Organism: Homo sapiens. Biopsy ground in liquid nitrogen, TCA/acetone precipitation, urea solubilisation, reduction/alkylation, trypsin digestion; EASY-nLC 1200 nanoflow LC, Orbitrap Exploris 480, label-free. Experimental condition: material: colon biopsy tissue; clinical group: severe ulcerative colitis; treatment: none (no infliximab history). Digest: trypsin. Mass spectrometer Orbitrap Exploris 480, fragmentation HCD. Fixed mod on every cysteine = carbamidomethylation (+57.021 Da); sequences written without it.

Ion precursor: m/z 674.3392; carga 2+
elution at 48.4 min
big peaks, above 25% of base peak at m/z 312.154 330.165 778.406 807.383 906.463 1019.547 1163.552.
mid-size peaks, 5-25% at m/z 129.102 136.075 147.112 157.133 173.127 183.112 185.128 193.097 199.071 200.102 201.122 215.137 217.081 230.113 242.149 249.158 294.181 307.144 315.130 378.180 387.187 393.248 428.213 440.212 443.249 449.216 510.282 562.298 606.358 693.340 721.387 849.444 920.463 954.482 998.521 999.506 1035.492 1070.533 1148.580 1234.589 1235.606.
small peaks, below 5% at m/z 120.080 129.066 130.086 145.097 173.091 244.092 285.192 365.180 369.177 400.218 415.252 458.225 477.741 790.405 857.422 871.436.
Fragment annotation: 147.112 is y1 +K; 307.144 is y2 +C; 378.180 is y3 +A; 449.216 is y4 +A; 562.298 is y5 +L; 693.340 is y6 +M; 807.383 is y7 +N; 920.463 is y8 +I; 1035.492 is y9 +D; 1163.552 is y11 +GA; 1234.589 is y12 +A; 185.128 is b2 +IA; 242.149 is b3 +G; 428.213 is b5 +AD; 129.102 is y1-18; 130.086 is y1-17; 157.133 is a2; 400.218 is a5; 200.102 is internal-AGA; 244.092 is internal-GAD; 315.130 is internal-AGAD
Proposed peptide: IAGADINMLAACK (confidence 0.99)
Calculated mass: 1346.6686 Da | Matched intensity: 33% | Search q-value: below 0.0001 | Source protein: Trifunctional enzyme subunit alpha, mitochondrial (HADHA, P40939) | Position in protein: 99-111 | Neutral mass: 1346.664 Da | Termini: one end was not made by the enzyme | Order not shown by the fragments: none